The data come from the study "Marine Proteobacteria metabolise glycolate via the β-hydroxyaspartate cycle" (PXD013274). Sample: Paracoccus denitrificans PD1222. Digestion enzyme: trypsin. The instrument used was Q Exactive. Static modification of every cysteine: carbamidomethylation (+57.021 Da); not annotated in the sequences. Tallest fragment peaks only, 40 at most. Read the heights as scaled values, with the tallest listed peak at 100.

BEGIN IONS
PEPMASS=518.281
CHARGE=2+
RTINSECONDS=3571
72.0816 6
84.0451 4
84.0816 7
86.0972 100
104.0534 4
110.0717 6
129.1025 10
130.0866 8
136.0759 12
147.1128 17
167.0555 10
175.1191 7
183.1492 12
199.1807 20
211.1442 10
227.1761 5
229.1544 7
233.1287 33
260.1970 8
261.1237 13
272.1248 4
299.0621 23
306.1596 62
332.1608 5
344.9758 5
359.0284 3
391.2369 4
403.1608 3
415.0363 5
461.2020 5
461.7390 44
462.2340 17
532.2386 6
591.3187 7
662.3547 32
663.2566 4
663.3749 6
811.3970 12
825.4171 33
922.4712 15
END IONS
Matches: {"IPYAEAMLK": 0.99}
Modifications: none; Cleavages seen: 7 of 8; Protein: Aspartate--tRNA(Asp/Asn) ligase (aspS, A1B431); Protein positions: 277-285; Observed mass: 1034.547 Da; Order not fixed by the main ion series: E5-A6
Fragment ions: 147.1128: y1 | 260.1970: y2 | 391.2369: y3 | 591.3187: y5 | 662.3547: y6 | 825.4171: y7 | 922.4712: y8 | 461.7390: y8++ | 211.1442: b2 | 129.1025: y1-H2O | 130.0866: y1-NH3 | 183.1492: a2 | 233.1287: PY-CO internal | 261.1237: PY internal | 272.1248: AEA internal | 332.1608: PYA internal | 461.2020: PYAE internal | 532.2386: PYAEA internal | 84.0451: Imm-E-H2O | 84.0816: Imm-K-NH3 | 86.0972: Imm-L/I | 104.0534: Imm-M | 136.0759: Imm-Y